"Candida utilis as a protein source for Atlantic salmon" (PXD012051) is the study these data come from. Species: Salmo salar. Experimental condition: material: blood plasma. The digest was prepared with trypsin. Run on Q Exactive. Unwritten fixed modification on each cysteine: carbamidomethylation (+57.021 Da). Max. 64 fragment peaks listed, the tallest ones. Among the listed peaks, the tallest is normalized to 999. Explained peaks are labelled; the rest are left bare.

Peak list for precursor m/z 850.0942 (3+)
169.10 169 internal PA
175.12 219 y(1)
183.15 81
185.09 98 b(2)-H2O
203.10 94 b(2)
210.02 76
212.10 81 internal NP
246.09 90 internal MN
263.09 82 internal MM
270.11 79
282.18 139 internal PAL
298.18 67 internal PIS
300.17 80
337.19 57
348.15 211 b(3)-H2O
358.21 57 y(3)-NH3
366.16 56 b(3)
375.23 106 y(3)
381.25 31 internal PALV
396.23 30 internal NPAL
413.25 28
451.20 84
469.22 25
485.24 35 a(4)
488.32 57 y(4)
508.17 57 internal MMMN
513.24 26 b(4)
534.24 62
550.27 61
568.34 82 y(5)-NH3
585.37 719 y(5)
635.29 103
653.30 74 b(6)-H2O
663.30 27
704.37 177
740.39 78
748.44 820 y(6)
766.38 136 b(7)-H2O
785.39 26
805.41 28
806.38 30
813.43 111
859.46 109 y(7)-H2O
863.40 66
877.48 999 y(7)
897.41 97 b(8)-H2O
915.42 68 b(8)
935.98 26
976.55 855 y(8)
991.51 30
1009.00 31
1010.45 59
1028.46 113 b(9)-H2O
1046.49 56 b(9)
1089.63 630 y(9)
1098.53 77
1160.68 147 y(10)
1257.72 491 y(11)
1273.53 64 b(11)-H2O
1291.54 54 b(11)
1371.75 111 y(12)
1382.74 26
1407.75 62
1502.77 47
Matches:
1. TTYFGTIMMMNPALVEYPISLR | secure, 99%
PTMs: none | Elemental formula: C116H182N26O32S3 | Calculated monoisotopic mass: 2547.2576 Da | Mass error: +1.3 ppm | Explained intensity: 82% | Protein: Phospholipid transfer protein-like (LOC106583677, A0A1S3P7R9) | Organism: Salmo salar | Precursor neutral mass: 2547.261 Da